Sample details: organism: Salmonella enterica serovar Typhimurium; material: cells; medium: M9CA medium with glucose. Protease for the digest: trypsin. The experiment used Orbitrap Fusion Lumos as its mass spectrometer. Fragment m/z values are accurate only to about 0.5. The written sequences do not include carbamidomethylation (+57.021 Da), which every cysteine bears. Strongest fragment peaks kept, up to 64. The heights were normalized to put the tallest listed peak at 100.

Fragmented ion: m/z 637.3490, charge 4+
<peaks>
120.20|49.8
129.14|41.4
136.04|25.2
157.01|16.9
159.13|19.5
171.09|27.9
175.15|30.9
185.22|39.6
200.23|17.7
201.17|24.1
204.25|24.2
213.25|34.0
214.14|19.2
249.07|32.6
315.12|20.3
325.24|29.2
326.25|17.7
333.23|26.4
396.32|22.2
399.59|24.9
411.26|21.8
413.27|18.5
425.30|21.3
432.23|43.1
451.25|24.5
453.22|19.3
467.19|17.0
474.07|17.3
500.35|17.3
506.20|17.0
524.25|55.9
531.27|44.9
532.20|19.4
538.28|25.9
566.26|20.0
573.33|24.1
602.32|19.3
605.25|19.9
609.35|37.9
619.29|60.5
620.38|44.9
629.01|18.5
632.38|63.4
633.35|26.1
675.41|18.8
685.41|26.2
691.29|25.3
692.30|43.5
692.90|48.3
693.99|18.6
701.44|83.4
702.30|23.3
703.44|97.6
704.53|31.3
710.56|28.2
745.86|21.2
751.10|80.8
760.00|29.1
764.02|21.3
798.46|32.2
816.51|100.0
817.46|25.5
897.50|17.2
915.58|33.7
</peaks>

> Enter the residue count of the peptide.
Residues: 24.

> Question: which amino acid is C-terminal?
Lysine, symbol K.

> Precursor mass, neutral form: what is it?
Evaluating 4 × (m/z − 1.00728) gives 2545.367 Da.

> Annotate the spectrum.
204.25,y2
333.23,y3
432.23,y4
531.27,y5
632.38,y6
703.44,y7
816.51,y8
915.58,y9
249.07,b2
691.29,b6
467.19,b8 2+
710.56,b13 2+
760.00,b14 2+
129.14,y1-H2O
685.41,y7-H2O
532.20,y5 isotope
633.35,y6 isotope
704.53,y7 isotope
817.46,y8 isotope

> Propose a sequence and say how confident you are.
TM[Oxidation]VDDLKNQLGSTVIVLATVVEGK
ID confidence: 0.99

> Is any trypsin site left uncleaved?
n = 1; after K7.

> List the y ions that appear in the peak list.
y2, y3, y4, y5, y6, y7, y8 and y9.

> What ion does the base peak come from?
The signal at m/z 816.51 corresponds to y8, namely the last 8 residues (LATVVEGK), charge 1+.

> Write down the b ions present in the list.
b2, b6, b8, b13 and b14.